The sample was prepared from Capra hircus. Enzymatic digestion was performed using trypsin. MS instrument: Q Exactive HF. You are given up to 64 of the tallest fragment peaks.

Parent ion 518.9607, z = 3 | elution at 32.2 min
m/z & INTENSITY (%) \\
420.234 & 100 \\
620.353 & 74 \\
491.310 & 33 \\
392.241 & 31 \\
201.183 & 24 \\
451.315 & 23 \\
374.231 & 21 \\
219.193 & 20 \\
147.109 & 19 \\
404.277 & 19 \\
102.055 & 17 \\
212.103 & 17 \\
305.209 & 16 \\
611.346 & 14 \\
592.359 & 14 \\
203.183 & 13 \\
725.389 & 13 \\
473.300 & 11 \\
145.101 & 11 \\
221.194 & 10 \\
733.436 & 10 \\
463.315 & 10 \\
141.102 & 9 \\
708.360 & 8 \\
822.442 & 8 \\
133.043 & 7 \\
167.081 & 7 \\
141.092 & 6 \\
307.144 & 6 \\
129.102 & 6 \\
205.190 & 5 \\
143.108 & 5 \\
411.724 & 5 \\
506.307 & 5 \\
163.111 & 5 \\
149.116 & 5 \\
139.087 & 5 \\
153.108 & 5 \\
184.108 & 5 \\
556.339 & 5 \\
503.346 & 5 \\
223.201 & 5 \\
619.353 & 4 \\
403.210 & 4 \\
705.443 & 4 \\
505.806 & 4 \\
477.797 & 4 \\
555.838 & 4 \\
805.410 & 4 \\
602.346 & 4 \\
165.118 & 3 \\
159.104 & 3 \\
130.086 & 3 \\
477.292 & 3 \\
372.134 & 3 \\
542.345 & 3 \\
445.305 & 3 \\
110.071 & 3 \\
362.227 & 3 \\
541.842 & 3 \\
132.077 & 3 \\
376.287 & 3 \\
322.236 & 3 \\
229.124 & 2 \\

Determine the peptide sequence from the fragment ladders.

From precursor m/z 518.9607 and charge 3+, the neutral mass comes to 1553.860 Da.

y series read C-terminus first; origin at water plus a proton (19.018):
y1 451.315: +432.297 = K(+304.21)
y2 611.346: +160.031 = C(+57.02)
y3 725.389: +114.043 = N
y4 822.442: +97.053 = P
Between the last y ion and the whole peptide (MH+): 732.43 = a gap, left open

With a proton (1.007) as the starting point, the b ladder from the N-terminus reads:
b1 392.241: +391.234 = S with the terminal +304.21
b2 491.310: +99.069 = V
b3 620.353: +129.043 = E
b4 733.436: +113.083 = L/I

The matching peptide is (+304.21)-SVELPNC(+57.02)K(+304.21); 1553.870 Da is its calculated mass. The masses do not tell L from I, so that choice is not read from the ladders.

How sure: firm
Ion assignments:
* 102.055 = immonium E
* 133.043 = immonium C(cam)
* 305.209 = intact tag
* 372.134 = PNC(+57.02) internal
* 392.241 = b1
* 403.210 = y4-NH3++
* 411.724 = y4++
* 451.315 = y1
* 463.315 = a2
* 473.300 = b2-H2O
* 491.310 = b2
* 592.359 = a3
* 602.346 = b3-H2O
* 611.346 = y2
* 620.353 = b3
* 705.443 = a4
* 708.360 = y3-NH3
* 725.389 = y3
* 733.436 = b4
* 805.410 = y4-NH3
* 822.442 = y4